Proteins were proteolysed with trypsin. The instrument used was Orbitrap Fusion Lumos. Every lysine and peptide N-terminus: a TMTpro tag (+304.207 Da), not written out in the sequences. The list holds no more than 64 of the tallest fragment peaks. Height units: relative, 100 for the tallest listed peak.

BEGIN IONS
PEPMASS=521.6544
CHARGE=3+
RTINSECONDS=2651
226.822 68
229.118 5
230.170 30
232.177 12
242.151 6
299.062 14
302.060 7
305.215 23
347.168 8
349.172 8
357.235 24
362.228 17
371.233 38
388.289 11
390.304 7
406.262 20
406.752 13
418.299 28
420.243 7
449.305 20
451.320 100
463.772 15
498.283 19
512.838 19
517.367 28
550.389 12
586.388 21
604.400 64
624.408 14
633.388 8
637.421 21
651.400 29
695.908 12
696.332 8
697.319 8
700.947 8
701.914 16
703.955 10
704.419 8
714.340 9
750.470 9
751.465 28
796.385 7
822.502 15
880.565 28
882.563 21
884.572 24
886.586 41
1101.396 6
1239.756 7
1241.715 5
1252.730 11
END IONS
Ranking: {"LVSHANSVK": 0.99}
Elemental formula: C57[13C]14H121N15[15N]4O19; Theoretical neutral mass: 1561.9437 Da; Precursor mass error: -1.5 ppm; Intensity explained: 45%; Bonds covered: 8 of 8; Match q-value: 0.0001; Order not shown by the fragments: none
Matched peaks:
mz,ion
451.320,y1
604.400,b3
371.233,b4^2
751.465,y4
418.299,b1
517.367,b2
305.215,intact tag
637.421,y3
586.388,b3-18
498.283,b7-18^2
362.228,b4-18^2
463.772,b6^2
822.502,y5
406.752,b5^2
550.389,y2
390.304,a1